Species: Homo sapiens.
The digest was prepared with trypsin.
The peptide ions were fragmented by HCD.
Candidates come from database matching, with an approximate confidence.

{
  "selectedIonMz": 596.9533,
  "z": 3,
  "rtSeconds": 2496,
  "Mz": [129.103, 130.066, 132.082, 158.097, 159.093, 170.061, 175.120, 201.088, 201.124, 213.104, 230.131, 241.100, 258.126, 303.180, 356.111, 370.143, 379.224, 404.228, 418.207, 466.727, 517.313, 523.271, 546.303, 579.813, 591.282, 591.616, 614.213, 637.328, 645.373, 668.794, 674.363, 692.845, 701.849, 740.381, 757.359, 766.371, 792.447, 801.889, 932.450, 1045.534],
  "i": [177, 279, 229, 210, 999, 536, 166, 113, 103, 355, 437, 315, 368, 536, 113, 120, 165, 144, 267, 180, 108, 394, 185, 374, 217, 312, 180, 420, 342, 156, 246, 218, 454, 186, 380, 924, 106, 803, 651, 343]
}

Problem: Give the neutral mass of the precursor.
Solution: Multiplying (m/z − 1.00728) by 3 gives a neutral mass of 1787.838 Da.

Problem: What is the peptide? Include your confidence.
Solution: WAQ[Deamidated]EDLLEEQKDGAR
Certainty: 99%

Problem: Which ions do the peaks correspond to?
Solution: 159.093 is Imm-W; 175.120 is y(1); 201.088 is int(AQ[Deamidated]); 230.131 is a(2); 258.126 is b(2); 303.180 is y(3); 370.143 is b(3)-NH3; 418.207 is y(4); 466.727 is y(8)²⁺; 523.271 is y(9)²⁺; 546.303 is y(5); 579.813 is y(10)²⁺; 591.282 is p-NH3³⁺; 591.616 is p-NH3³⁺ isotope; 614.213 is b(5)-NH3; 637.328 is y(11)²⁺; 674.363 is y(6); 692.845 is y(12)-H2O²⁺; 701.849 is y(12)²⁺; 757.359 is y(13)-H2O²⁺; 766.371 is y(13)²⁺; 801.889 is y(14)²⁺; 932.450 is y(8); 1045.534 is y(9)

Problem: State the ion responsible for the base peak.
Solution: At m/z 159.093: Imm-W, corresponding to the immonium ion of tryptophan.

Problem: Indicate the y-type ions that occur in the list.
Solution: y1, y3, y4, y5, y6, y8, y9, y10, y11, y12, y13 and y14.

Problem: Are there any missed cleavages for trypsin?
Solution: Yes; the enzyme missed 1, after K11.

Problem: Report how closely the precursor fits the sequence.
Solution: Theoretical m/z 596.9515; mass error +3.1 ppm.